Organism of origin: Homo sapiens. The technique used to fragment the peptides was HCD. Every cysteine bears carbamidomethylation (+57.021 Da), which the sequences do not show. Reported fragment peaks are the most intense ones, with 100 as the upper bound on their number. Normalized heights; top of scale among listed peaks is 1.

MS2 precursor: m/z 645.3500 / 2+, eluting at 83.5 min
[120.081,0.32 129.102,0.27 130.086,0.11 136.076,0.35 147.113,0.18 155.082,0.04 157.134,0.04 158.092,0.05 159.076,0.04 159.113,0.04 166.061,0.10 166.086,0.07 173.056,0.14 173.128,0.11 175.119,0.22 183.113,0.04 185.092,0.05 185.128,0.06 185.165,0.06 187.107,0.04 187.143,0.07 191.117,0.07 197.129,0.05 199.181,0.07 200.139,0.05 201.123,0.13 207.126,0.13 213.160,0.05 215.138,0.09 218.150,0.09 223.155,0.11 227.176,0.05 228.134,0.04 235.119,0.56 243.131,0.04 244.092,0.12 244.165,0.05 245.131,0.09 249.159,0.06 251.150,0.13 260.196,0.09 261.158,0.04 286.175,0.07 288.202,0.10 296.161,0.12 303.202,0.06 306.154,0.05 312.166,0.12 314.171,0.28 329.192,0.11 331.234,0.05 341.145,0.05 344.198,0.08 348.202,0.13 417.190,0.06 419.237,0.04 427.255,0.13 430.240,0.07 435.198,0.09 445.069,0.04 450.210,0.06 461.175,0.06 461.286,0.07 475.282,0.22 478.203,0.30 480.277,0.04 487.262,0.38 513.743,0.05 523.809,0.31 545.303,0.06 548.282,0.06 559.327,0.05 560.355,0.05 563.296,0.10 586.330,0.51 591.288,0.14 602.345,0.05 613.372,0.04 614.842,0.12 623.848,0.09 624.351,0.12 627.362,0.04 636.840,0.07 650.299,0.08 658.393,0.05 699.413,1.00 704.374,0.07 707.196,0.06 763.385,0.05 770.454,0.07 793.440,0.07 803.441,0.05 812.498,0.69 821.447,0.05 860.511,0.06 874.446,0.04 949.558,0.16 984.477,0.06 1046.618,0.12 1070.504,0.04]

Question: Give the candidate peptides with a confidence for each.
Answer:
* [Carbamyl]-EAPHIIVGTPGR - 0.99

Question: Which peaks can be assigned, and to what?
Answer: {"y7": 699.413, "y8": 812.498, "int PH": 235.119, "y6": 586.330, "y5": 487.262, "y10++": 523.809, "b4": 478.203, "y1": 175.119, "y9++": 475.282, "y9": 949.558, "b5": 591.288, "b1": 173.056, "int HI": 251.150, "int PH-CO": 207.126, "int PHI": 348.202, "b2": 244.092, "y10": 1046.618, "y3-NH3": 312.166, "y3": 329.192, "int HI-CO": 223.155, "a5": 563.296, "b6": 704.374, "int II-CO": 199.181, "y4": 430.240, "int PHII": 461.286, "p-NH3++": 636.840, "int IV-CO": 185.165, "a4": 450.210, "y11++": 559.327, "b3": 341.145, "int II": 227.176, "y1-NH3": 158.092, "int APH": 306.154, "int IV": 213.160, "b7": 803.441, "int PHIIV": 560.355, "int PG": 155.082, "int APHI": 419.237, "int GT": 159.076}

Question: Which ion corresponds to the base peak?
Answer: m/z 699.413 is due to y7, that is, the last 7 residues (IVGTPGR), charge 1+.

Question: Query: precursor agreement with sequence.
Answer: The deviation from the calculated m/z of 645.3517 is -2.6 ppm.

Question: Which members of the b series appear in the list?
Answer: b1, b2, b3, b4, b5, b6 and b7.